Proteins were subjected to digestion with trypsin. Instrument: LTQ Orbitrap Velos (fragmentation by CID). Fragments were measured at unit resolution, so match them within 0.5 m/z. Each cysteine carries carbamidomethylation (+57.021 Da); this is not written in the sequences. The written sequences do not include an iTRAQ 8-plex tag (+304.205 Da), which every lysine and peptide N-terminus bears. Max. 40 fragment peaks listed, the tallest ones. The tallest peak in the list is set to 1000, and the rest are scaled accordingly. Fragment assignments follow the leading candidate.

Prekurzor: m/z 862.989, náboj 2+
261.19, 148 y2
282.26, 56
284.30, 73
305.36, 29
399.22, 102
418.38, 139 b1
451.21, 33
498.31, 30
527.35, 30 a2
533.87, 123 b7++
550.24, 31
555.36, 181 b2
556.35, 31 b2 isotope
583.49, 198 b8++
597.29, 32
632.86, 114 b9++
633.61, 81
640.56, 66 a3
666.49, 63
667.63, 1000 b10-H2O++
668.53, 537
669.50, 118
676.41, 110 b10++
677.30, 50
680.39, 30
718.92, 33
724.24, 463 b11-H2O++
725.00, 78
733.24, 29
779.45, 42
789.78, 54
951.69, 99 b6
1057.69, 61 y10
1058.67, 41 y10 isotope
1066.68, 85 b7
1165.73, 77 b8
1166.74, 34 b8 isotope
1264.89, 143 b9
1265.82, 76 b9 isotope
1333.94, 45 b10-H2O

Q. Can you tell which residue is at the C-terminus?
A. That is glutamate (E).

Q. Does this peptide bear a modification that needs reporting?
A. Modifications to report: none.

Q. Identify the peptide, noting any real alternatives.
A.
1) LHLPADDVVSIIE | very strong, 99%

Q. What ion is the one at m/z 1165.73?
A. Peak m/z 1165.73 -> b8: the first 8 residues (LHLPADDV), charge 1+.

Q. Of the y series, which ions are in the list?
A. y2 and y10.